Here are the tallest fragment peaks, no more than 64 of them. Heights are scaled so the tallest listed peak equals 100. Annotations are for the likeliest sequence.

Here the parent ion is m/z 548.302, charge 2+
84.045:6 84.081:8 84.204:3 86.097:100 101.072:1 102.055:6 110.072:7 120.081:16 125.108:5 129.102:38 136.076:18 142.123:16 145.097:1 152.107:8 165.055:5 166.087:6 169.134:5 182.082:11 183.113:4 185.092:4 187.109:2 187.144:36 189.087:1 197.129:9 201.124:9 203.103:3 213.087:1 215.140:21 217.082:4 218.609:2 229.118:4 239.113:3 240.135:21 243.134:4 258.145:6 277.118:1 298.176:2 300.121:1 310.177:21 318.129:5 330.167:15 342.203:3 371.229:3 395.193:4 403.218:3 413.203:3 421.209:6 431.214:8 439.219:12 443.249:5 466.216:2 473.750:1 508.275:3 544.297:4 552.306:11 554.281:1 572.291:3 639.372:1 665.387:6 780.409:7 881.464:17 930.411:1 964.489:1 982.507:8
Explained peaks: 86.097 is imm(L/I), 187.144 is a2, 215.140 is b2, 240.135 is int EK-H2O, 310.177 is y2, 136.076 is imm(Y), 881.464 is y7, 330.167 is int TDI, 439.219 is y3, 552.306 is y4, 182.082 is y1, 197.129 is b2-H2O, 201.124 is int DI-CO, 431.214 is b4, 84.081 is imm(K-NH3), 982.507 is y8, 780.409 is y6, 665.387 is y5, 421.209 is y3-H2O, 84.045 is imm(E-H2O), 102.055 is imm(E), 258.145 is int EK, 318.129 is int TTD, 443.249 is int TDII, 544.297 is b5, 229.118 is int DI, 217.082 is int TD, 243.134 is int IE, 185.092 is int TT-H2O, 413.203 is b4-H2O, 342.203 is int DII, 203.103 is int TT, 371.229 is int IEK, 403.218 is a4, 298.176 is b3-H2O, 639.372 is b6-H2O, 300.121 is int TTD-H2O, 964.489 is y8-H2O, 189.087 is int TD-CO
Matches:
* LTTDIIEKY (prob. 99%)
Elemental formula: C50H82N10O17; Theoretical neutral mass: 1094.5859 Da; Intensity explained: 75%; Precursor neutral mass: 1094.589 Da; Residues whose order the peaks leave open: none

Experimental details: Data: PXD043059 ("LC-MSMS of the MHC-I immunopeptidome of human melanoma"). The sample under study is from Homo sapiens. Keep in mind that nobody digested this sample with a protease before measuring it. The peptides were measured on orbitrap.